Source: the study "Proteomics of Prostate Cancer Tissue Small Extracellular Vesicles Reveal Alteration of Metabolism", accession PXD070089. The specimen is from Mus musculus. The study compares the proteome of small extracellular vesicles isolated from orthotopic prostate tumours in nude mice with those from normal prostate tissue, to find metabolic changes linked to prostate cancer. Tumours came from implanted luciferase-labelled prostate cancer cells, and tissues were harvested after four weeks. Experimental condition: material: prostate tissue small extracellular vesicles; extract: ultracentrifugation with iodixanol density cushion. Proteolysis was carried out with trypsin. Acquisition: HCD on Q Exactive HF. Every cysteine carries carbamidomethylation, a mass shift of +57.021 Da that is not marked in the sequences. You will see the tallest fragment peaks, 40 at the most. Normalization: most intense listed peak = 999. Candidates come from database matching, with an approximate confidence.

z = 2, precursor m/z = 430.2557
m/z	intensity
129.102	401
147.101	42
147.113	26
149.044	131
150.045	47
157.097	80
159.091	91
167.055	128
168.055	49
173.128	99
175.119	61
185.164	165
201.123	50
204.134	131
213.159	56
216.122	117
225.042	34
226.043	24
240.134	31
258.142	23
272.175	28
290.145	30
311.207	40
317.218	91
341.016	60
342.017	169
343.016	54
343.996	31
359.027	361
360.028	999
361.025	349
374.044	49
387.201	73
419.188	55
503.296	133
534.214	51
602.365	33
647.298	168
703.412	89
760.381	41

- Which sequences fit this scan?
  GVTVWLGK, confident, 99%

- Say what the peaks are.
    129.102 a2
  147.113 y1
  157.097 b2
  159.091 imm(W)
  204.134 y2
  240.134 b3-H2O
  258.142 b3
  317.218 y3
  387.201 int. TVW
  503.296 y4
  602.365 y5
  703.412 y6

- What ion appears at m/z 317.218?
  Peak at m/z 317.218, assigned y3: the last 3 residues (LGK), charge 1+.

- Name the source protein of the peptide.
  Mucin-2 (Fcgbp, E9Q9C6), residues 2523 to 2530 (not unique: other genes encoding it, 1).